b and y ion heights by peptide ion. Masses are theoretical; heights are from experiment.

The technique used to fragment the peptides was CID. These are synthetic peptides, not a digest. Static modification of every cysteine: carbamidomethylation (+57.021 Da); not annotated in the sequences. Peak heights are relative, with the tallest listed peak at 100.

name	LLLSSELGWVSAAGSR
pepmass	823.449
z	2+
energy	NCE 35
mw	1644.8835
262.151, 2 y2+
319.172, 11 y3+
340.259, 3 b3+
390.210, 16 y4+
417.217, 1 y8++
427.292, 3 b4+
461.247, 26 y5+
548.279, 91 y6+
643.366, 20 b6+
647.347, 61 y7+
653.823, 2 y13++
710.365, 27 y14++
756.450, 33 b7+
766.907, 2 y15++
813.472, 14 b8+
833.426, 41 y8+
890.448, 100 y9+
999.551, 23 b9+
1003.532, 34 y10+
1098.619, 39 b10+
1132.575, 12 y11+
1185.651, 13 b11+
1219.607, 11 y12+
1256.688, 9 b12+
1306.639, 16 y13+
1327.726, 12 b13+
1384.747, 3 b14+
1419.723, 4 y14+
1471.779, 2 b15+
END

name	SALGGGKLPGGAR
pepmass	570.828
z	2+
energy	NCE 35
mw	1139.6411
175.119, 4 y1+
272.160, 5 b3+
285.672, 2 y6++
286.164, 2 b7++
303.178, 2 y3+
329.182, 4 b4+
342.706, 3 b8++
349.719, 2 y7++
360.199, 7 y4+
378.230, 2 y8++
386.203, 4 b5+
391.232, 1 b9++
406.741, 15 y9++
419.743, 1 b10++
435.251, 56 y10++
443.225, 7 b6+
457.252, 98 y5+
483.772, 5 b12++
491.793, 100 y11++
527.312, 14 y12++
684.404, 43 b8+
698.431, 13 y7+
755.452, 18 y8+
781.457, 1 b9+
812.474, 21 y9+
838.478, 2 b10+
869.495, 46 y10+
895.500, 1 b11+
966.537, 4 b12+
982.579, 5 y11+
END

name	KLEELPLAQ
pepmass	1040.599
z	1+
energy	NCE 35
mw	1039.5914
371.229, 1 b3+
428.250, 14 y4+
500.271, 2 b4+
541.334, 6 y5+
613.356, 40 b5+
710.408, 3 b6+
823.492, 22 b7+
894.529, 100 b8+
912.504, 3 y8+
END

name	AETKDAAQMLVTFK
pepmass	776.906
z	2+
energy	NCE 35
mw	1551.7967
294.181, 4 y2+
302.135, 2 b3+
395.229, 17 y3+
430.230, 1 b4+
473.719, 2 b9++
494.297, 13 y4+
530.261, 3 b10++
545.257, 9 b5+
562.294, 1 y10++
607.381, 9 y5+
616.294, 8 b6+
626.342, 19 y11++
630.319, 3 b12++
676.866, 100 y12++
687.331, 7 b7+
738.422, 12 y6+
741.387, 5 y13++
815.389, 6 b8+
866.480, 14 y7+
937.518, 24 y8+
946.430, 7 b9+
1008.555, 26 y9+
1059.514, 10 b10+
1123.582, 57 y10+
1158.582, 19 b11+
1251.677, 5 y11+
1259.630, 8 b12+
1352.724, 3 y12+
1406.698, 3 b13+
END

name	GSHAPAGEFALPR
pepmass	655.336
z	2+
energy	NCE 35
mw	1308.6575
272.172, 5 y2+
282.120, 11 b3+
353.157, 33 b4+
354.159, 3 b8++
385.256, 2 y3+
450.210, 1 b5+
456.293, 2 y4+
463.212, 1 b10++
479.261, 1 y9++
514.780, 9 y10++
519.754, 2 b11++
521.247, 3 b6+
568.280, 2 b12++
578.268, 2 b7+
583.309, 20 y11++
603.361, 4 y5+
626.825, 50 y12++
707.311, 2 b8+
732.404, 1 y6+
789.425, 4 y7+
854.379, 1 b9+
860.462, 2 y8+
925.416, 3 b10+
957.515, 100 y9+
1028.552, 16 y10+
1038.500, 6 b11+
END

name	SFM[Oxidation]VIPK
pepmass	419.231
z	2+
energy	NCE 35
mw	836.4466
147.113, 5 y1+
235.108, 29 b2+
244.166, 100 y2+
302.180, 7 y5++
357.250, 15 y3+
375.715, 9 y6++
382.143, 12 b3+
456.318, 26 y4+
481.212, 32 b4+
594.296, 57 b5+
603.353, 98 y5+
691.348, 4 b6+
750.422, 2 y6+
END

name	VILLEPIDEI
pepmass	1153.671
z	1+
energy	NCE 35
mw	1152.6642
439.328, 1 b4+
568.370, 19 b5+
586.308, 100 y5+
665.423, 7 b6+
715.351, 12 y6+
778.507, 15 b7+
828.435, 10 y7+
893.534, 25 b8+
941.519, 17 y8+
1022.577, 70 b9+
END